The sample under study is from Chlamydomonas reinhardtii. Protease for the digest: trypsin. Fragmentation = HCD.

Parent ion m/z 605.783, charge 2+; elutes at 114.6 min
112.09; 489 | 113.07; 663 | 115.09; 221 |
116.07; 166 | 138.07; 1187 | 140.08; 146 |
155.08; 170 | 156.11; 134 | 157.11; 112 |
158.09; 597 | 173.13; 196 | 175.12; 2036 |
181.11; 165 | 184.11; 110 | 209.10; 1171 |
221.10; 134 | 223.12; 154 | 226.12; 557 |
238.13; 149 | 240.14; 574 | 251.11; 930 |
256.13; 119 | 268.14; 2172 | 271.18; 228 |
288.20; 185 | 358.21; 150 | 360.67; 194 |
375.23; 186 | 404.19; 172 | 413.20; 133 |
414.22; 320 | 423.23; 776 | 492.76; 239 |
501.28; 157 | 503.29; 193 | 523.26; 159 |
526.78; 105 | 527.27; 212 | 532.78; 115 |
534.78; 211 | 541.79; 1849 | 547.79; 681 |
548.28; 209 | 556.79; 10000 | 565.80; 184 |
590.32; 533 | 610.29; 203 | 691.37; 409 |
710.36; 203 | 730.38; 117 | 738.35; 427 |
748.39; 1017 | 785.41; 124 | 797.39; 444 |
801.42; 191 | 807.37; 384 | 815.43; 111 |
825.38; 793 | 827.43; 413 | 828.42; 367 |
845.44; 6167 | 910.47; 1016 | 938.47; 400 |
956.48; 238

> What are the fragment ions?
556.79,prec-H3PO4 2+
845.44,y8
268.14,b2-H3PO4
175.12,y1
748.39,y7
825.38,b8-H3PO4
423.23,y8 2+
158.09,y1-NH3
590.32,y5
112.09,imm R-NH3
738.35,b7-H3PO4
827.43,y8-H2O
691.37,y6
938.47,b9-H3PO4
828.42,y8-NH3
414.22,y8-H2O 2+
492.76,y9-NH3 2+
271.18,y2-NH3
610.29,b6-H3PO4
503.29,y4
375.23,y3
288.20,y2
155.08,internal PG
523.26,b5-H3PO4
501.28,y9 2+
358.21,y3-NH3
413.20,b8-H3PO4 2+
256.13,internal PGT
730.38,y7-H2O
157.11,y1-H2O

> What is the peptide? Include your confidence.
1. (ac)-S(ph)RPGTSQSLR	high, 99%